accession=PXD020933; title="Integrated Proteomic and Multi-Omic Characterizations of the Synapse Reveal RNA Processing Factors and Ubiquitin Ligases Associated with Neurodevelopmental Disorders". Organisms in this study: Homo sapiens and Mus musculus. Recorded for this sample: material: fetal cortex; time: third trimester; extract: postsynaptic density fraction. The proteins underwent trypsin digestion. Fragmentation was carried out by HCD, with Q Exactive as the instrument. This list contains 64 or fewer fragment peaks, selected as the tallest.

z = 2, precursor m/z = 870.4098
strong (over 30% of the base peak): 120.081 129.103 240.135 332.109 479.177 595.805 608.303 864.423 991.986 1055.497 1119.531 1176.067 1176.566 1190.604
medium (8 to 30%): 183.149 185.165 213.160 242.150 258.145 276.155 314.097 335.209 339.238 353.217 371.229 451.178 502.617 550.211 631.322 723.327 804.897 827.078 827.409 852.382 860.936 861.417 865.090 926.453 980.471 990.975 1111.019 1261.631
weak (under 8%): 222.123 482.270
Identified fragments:
  276.155 y2 +EK
  608.303 y5 +FGQ
  723.327 y6 +D
  852.382 y7 +E
  980.471 y8 +K
  1190.604 y10 +PI
  595.805 y10++
  1261.631 y11 +A
  631.322 y11++
  332.109 b3 +(fo)-STD
  479.177 b4 +F
  550.211 b5 +A
  129.103 y1-H2O
  258.145 y2-H2O
  314.097 b3-H2O
  451.178 a4
  339.238 int PIK
  353.217 int IKE-H2O
  371.229 int IKE
  120.081 imm F
Interpretation: (fo)-STDFAPIKEDFGQEK
P(correct): 0.80
Not ruled out: S(fo)TDFAPIKEDFGQEK (0.05)
Positional isomers that this scan does not fully resolve.
Taxon: Homo sapiens | Measured neutral mass: 1738.805 Da